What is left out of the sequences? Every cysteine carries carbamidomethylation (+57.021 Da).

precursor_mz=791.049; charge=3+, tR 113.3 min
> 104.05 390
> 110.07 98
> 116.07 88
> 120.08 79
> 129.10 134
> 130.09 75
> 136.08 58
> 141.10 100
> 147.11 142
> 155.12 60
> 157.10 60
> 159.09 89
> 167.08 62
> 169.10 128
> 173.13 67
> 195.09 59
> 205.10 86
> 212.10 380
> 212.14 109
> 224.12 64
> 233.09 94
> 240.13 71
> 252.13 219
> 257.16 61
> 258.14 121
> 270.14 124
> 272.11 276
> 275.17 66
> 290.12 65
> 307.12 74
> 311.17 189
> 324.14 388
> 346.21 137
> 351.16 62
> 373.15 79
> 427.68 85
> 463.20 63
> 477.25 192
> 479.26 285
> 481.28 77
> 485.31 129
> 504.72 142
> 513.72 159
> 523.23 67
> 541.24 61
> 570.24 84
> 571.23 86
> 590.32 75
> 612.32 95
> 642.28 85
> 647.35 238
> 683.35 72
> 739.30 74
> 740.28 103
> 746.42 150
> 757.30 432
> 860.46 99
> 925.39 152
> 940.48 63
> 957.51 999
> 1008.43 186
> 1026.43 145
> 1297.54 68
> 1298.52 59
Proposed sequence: WHGNFDPATMGTVPNVGLMAQK
Posterior probability: 99%
Calculated monoisotopic mass: 2370.1249 Da; Order not fixed by the main ion series: W1-H2, G3-F5, M10-V13, G17-L18
Assigned peaks:
m/z 104.05: Imm-M
m/z 110.07: Imm-H
m/z 120.08: Imm-F
m/z 129.10: y1-H2O
m/z 130.09: y1-NH3
m/z 141.10: PA-CO internal
m/z 147.11: y1
m/z 157.10: VG internal
m/z 159.09: Imm-W
m/z 169.10: PA internal
m/z 195.09: HG internal
m/z 205.10: TM-CO internal
m/z 212.10: PN internal
m/z 233.09: TM internal
m/z 252.13: PAT-H2O internal
m/z 257.16: y2-H2O
m/z 258.14: y2-NH3
m/z 270.14: PAT internal
m/z 272.11: TMG-H2O internal
m/z 275.17: y2
m/z 290.12: TMG internal
m/z 311.17: VPN internal
m/z 324.14: b2
m/z 346.21: y3
m/z 427.68: b7 2+
m/z 463.20: b8 2+
m/z 477.25: y4
m/z 479.26: y9 2+
m/z 481.28: PNVGL internal
m/z 504.72: b9-H2O 2+
m/z 513.72: b9 2+
m/z 570.24: b10-H2O 2+
m/z 612.32: PNVGLM internal
m/z 642.28: b5
m/z 647.35: y6
m/z 739.30: b6-H2O
m/z 740.28: b6-NH3
m/z 746.42: y7
m/z 757.30: b6
m/z 860.46: y8
m/z 925.39: b8
m/z 940.48: y9-NH3
m/z 957.51: y9
m/z 1008.43: b9-H2O
m/z 1026.43: b9
m/z 1297.54: b12-H2O
m/z 1298.52: b12-NH3

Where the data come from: The digest was prepared with trypsin. The peptide ions were fragmented by HCD; the mass spectrometer was Q Exactive.